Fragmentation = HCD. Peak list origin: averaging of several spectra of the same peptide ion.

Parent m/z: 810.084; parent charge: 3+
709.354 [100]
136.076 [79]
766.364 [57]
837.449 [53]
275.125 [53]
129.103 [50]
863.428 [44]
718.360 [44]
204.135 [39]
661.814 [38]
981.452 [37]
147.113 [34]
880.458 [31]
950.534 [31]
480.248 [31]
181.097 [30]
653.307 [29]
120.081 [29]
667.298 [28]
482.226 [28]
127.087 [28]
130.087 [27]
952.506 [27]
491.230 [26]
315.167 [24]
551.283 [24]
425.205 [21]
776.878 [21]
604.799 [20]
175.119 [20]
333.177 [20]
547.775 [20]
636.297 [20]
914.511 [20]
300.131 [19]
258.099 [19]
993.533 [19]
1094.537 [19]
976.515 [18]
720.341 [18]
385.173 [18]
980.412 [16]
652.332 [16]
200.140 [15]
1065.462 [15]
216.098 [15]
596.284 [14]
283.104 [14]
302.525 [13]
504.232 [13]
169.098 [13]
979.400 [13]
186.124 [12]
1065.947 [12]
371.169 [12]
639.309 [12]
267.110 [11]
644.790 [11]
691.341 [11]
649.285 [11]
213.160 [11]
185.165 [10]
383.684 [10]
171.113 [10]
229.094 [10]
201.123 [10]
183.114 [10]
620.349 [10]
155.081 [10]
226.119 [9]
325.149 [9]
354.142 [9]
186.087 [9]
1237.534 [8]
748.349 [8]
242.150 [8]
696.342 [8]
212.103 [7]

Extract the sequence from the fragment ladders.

Neutral precursor mass: 2427.230 Da, from m/z 810.084 at charge 3+.

The y ladder begins at 19.018 (water plus a proton) and is read from the C-terminus:
y1 147.113: +128.095 = K
y2 204.135: +57.022 = G
y3 333.177: +129.042 = E
y4 480.248: +147.071 = F
y5 551.283: +71.035 = A
y6 652.332: +101.049 = T
y7 709.354: +57.022 = G
y8 880.458: +171.104 = K(+43.01)
y9 993.533: +113.075 = L/I
MH+ - last y ion: 1434.70 = an unread stretch

b fragments, read from the N-terminus, starting with one proton (1.007):
b2 275.125: +274.118 = a mass that would fit H + H
b4 504.232: +229.107 = maybe Q + T; order not shown
b5 667.298: +163.066 = Y
b6 766.364: +99.066 = V
b8 981.452: +215.088 = maybe N + T, or Q + S; order not shown
b9 1094.537: +113.085 = L/I

Between the cleavages of b 1094.537 and y 993.533, by the precursor mass: 341.17 = an unread stretch

The steps fix [gap 274.118][gap 229.107]YV[gap 215.088]L[gap 341.17]LK[+43.0058]GTAFEGK, where a mass stands for residues that they leave open. Read L as L or I.

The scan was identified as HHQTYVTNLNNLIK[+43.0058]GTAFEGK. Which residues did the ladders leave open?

HH weighs 274.118, for the gap of 274.118.
QT weighs 229.106, for the gap of 229.107.
TN weighs 215.091, for the gap of 215.088.
NNL weighs 341.170, for the gap of 341.17.
The whole peptide comes to 2427.230 Da, against 2427.230 measured.

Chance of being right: 0.99
Fragment ions:
147.113	y1
204.135	y2
333.177	y3
480.248	y4
551.283	y5
652.332	y6
709.354	y7
880.458	y8
993.533	y9
275.125	b2
504.232	b4
667.298	b5
766.364	b6
383.684	b6++
981.452	b8
491.230	b8++
1094.537	b9
547.775	b9++
604.799	b10++
661.814	b11++
718.360	b12++
129.103	y1-H2O
130.087	y1-NH3
186.124	y2-H2O
315.167	y3-H2O
691.341	y7-H2O
863.428	y8-NH3
976.515	y9-NH3
385.173	b3-H2O
649.285	b5-H2O
325.149	b5-H2O++
748.349	b6-H2O
425.205	b7-H2O++
482.226	b8-H2O++
596.284	b10-NH3++
653.307	b11-NH3++
639.309	a5
183.114	int(VT-H2O)
201.123	int(VT)
216.098	int(TN)
229.094	int(NN)
120.081	imm. F
136.076	imm. Y